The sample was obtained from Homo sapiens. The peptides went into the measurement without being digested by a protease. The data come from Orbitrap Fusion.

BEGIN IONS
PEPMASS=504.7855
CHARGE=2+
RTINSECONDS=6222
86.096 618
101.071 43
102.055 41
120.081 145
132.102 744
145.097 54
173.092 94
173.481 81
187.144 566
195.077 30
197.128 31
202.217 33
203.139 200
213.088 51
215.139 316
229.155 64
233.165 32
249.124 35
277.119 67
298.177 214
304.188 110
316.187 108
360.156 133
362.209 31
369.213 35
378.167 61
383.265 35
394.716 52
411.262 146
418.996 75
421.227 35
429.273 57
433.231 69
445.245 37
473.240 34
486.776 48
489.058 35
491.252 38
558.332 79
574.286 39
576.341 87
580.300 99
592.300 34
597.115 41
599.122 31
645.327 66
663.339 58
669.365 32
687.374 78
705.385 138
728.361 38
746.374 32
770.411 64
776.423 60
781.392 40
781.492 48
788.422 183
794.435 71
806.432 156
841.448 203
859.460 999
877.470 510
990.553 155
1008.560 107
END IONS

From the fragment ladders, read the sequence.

The precursor ion (m/z 504.7855, charge 2+) has a neutral mass of 1007.556 Da.

y series, read from the C-terminus, starting from water plus a proton (19.018):
y1 132.102: +113.084 = L/I
y2 203.139: +71.037 = A
y3 304.188: +101.049 = T
y4 433.231: +129.043 = E
y5 580.300: +147.069 = F
y7 794.435: +214.135 = a gap that could be L/I + T
MH+ minus the last y ion: 214.13 = a gap that could be L/I + T

In the b series, reading runs from the N-terminus and begins at a proton (1.007):
b2 215.139: +214.132 = a gap that could be L/I + T
b3 316.187: +101.048 = T
b4 429.273: +113.086 = L/I
b5 576.341: +147.068 = F
b6 705.385: +129.044 = E
b7 806.432: +101.047 = T
b8 877.470: +71.038 = A
Last b -> MH+ - H2O (whole peptide): 113.08 = L/I

Together the steps give [214.132]TLFETAL, with each open stretch written as its mass. L is written for L/I.

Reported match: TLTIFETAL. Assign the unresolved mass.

TL weighs 214.132, for the gap of 214.132.
The peptide's calculated mass is 1007.554 Da.

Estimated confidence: 99%
Ions assigned: 86.096 -> imm. L/I; 102.055 -> imm. E; 120.081 -> imm. F; 132.102 -> y1; 145.097 -> internal TA-28; 173.092 -> internal TA; 187.144 -> a2; 197.128 -> b2-18; 203.139 -> y2; 215.139 -> b2; 249.124 -> internal FE-28; 277.119 -> internal FE; 298.177 -> b3-18; 304.188 -> y3; 316.187 -> b3; 360.156 -> internal FET-18; 362.209 -> internal TIF; 378.167 -> internal FET; 411.262 -> b4-18; 429.273 -> b4; 433.231 -> y4; 491.252 -> internal TIFE; 558.332 -> b5-18; 576.341 -> b5; 580.300 -> y5; 687.374 -> b6-18; 705.385 -> b6; 776.423 -> y7-18; 788.422 -> b7-18; 794.435 -> y7; 806.432 -> b7; 859.460 -> b8-18; 877.470 -> b8; 1008.560 -> p